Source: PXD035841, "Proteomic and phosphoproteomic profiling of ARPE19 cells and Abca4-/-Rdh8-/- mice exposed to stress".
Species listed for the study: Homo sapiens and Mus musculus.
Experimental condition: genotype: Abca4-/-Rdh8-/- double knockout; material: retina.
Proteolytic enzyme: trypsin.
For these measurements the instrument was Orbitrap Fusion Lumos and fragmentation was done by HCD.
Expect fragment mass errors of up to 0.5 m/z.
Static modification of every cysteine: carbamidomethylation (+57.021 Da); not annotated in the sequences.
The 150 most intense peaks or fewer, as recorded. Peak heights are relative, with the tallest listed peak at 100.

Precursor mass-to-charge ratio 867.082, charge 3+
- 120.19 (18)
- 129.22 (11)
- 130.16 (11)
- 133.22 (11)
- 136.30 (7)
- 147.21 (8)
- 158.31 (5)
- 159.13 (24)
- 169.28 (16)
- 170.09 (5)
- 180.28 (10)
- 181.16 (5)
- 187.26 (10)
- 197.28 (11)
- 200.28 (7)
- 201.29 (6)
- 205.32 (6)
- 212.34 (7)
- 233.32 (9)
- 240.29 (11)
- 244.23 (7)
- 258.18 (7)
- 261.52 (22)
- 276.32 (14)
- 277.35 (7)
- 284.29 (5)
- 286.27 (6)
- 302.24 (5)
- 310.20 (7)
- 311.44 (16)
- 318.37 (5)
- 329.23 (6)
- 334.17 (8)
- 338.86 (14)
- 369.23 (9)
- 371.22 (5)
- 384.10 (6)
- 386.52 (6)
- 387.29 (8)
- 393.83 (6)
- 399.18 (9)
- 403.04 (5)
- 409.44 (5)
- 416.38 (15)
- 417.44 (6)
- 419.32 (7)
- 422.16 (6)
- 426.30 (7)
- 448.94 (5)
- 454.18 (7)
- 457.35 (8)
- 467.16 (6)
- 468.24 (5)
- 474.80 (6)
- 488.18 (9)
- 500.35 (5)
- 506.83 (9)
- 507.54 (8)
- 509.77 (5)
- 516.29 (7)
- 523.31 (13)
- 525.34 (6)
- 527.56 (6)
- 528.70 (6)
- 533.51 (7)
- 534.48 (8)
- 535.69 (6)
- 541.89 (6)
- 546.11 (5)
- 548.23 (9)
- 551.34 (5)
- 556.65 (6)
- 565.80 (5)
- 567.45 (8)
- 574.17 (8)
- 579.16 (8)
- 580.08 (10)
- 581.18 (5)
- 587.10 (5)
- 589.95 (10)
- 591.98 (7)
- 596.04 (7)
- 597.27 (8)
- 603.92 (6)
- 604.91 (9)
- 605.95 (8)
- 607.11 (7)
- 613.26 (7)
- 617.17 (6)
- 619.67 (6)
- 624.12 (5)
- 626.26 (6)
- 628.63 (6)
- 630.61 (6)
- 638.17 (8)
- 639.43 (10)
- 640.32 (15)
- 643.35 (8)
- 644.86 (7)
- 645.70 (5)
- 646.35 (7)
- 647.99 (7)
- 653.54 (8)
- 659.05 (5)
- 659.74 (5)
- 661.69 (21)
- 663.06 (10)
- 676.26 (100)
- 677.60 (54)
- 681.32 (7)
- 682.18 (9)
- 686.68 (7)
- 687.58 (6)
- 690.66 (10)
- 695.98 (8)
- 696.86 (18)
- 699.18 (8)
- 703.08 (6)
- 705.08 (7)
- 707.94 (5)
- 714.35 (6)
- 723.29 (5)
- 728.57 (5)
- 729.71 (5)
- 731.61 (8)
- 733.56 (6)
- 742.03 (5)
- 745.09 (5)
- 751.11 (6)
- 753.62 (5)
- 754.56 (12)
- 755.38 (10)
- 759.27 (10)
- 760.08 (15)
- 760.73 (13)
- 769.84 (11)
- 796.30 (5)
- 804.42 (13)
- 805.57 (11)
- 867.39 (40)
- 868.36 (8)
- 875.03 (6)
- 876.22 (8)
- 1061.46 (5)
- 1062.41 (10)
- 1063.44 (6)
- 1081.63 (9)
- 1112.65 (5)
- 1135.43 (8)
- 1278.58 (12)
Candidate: EKEFFDVWPVLM(ox)GEAQPYSGPR selected as M+1, probability 0.65 or EKEFFDVWPVLM(ox)GEAQ(deam)PYSGPR, probability 0.20
Neutral mass: 2598.224 Da (M+1 peak)
What each peak is for the first candidate: y(6)+ = 676.26, immonium W = 159.13, y(12)++ = 661.69, immonium F = 120.19, y(4)+ = 416.38, y(6)++ = 338.86, y(7)+ = 804.42, b(12)++ = 769.84, y(14)++ = 759.27, b(10)++ = 639.43, b(9)++ = 589.95, y(4)-NH3+ or b(6)++ = 399.18, y(11)++ = 604.91, b(3)-H2O+ = 369.23, b(8)+ = 1081.63, y(5)+ = 579.16, b(19)++ = 1135.43, b(3)+ = 387.29, b(2)+ = 258.18, b(5)+ = 681.32, y(3)+ = 329.23, b(6)+ = 796.30, y(10)+ = 1061.46